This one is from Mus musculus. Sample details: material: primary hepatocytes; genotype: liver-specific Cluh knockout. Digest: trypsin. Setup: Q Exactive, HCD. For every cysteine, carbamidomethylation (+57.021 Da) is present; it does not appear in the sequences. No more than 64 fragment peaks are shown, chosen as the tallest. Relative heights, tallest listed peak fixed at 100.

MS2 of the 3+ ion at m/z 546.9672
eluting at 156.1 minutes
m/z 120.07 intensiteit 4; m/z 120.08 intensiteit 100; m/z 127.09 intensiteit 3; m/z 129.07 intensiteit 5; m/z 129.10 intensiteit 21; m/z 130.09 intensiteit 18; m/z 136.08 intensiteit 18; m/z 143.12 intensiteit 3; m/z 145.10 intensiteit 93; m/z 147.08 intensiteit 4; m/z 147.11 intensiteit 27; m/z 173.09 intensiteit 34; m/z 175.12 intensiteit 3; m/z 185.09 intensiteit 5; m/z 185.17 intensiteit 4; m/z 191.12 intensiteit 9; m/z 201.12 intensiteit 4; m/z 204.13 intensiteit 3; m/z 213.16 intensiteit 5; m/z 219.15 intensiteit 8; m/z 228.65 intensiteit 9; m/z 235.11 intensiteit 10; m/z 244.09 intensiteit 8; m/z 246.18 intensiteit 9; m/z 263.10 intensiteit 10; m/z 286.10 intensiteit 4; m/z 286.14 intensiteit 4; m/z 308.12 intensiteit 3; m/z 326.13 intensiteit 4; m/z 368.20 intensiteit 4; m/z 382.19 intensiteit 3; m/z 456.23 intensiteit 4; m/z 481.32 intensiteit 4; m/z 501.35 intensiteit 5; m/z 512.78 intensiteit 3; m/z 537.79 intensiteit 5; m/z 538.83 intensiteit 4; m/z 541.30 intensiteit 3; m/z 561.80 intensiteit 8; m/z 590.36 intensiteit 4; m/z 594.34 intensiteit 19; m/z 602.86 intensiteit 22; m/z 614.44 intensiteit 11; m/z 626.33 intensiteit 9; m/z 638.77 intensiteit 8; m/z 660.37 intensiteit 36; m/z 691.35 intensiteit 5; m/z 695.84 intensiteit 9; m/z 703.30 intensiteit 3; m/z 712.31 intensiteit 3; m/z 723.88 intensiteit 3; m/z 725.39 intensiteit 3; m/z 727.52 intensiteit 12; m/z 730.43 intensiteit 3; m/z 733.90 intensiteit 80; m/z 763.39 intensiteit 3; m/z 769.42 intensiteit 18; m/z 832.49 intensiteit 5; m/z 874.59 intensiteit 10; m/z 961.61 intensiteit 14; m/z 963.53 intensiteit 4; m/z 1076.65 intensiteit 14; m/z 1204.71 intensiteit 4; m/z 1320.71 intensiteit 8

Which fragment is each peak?
120.08 is immonium F, 129.10 is y1-H2O, 130.09 is y1-NH3, 145.10 is a2, 147.11 is y1, 173.09 is b2, 235.11 is int. SF, 244.09 is int. N(+0.98)Q, 246.18 is y2, 263.10 is int. FN(+0.98), 481.32 is y8^2, 501.35 is y4, 538.83 is y9^2, 541.30 is p-NH3^3, 594.34 is y10-NH3^2, 602.86 is y10^2, 614.44 is y5, 660.37 is y11^2, 725.39 is y12-NH3^2, 727.52 is y6, 733.90 is y12^2, 769.42 is y13^2, 874.59 is y7, 961.61 is y8, 1076.65 is y9, 1204.71 is y10

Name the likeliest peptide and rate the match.
1. TAFN(+0.98)QDSFLLRVVK	98%

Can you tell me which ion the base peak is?
Ion immonium F is the peak at m/z 120.08: the immonium ion of phenylalanine.

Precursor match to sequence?
The theoretical m/z is 546.9665, which gives an error of +1.3 ppm.

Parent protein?
UDP-glucuronosyltransferase 1A1 (Ugt1a1, Q63886), residues 100 to 113; number of other genes with the same peptide: 1.

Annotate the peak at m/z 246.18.
The m/z 246.18 peak is y2, meaning the last 2 residues (VK), charge 1+.